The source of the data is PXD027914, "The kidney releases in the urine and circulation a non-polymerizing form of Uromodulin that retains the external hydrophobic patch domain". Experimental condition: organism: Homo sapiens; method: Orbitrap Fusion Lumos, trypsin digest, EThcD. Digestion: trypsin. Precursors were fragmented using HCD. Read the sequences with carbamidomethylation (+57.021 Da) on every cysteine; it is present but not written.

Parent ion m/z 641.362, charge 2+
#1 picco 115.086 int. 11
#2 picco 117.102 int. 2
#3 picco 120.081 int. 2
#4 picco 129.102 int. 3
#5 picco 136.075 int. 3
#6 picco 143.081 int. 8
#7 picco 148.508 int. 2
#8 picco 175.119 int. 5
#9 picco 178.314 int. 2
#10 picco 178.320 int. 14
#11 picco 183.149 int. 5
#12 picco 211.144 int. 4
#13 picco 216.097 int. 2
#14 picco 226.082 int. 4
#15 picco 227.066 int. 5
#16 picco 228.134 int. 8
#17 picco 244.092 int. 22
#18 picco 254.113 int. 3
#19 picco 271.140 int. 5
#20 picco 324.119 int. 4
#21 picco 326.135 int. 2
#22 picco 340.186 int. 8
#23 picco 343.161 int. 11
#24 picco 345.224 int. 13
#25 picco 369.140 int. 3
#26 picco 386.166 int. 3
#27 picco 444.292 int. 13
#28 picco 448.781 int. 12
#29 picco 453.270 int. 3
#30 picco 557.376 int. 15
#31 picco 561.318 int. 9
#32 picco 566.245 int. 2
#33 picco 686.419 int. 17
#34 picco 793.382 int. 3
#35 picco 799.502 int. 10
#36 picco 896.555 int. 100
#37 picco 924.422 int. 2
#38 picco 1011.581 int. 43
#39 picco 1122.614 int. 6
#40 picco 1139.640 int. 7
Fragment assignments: y1 +R 175.119, y3 +GL 345.224, y4 +V 444.292, y5 +I 557.376, y6 +E 686.419, y7 +L 799.502, y8 +P 896.555, y8(2+) 448.781, y9 +D 1011.581, y10 +Q 1139.640, b1 +[Carbamyl]-V 143.081, b2 +Q 271.140, b3 +D 386.166, y10-NH3 1122.614, y10-H2O(2+) 561.318, b2-NH3 254.113, b3-NH3 369.140, a1 115.086, internal-PL-CO 183.149, internal-PL 211.144, internal-QD-CO 216.097, internal-QD 244.092, internal-PLE 340.186, internal-PLEI 453.270
Peptide candidates:
#1 [Carbamyl]-VQDPLEIVGLR 0.80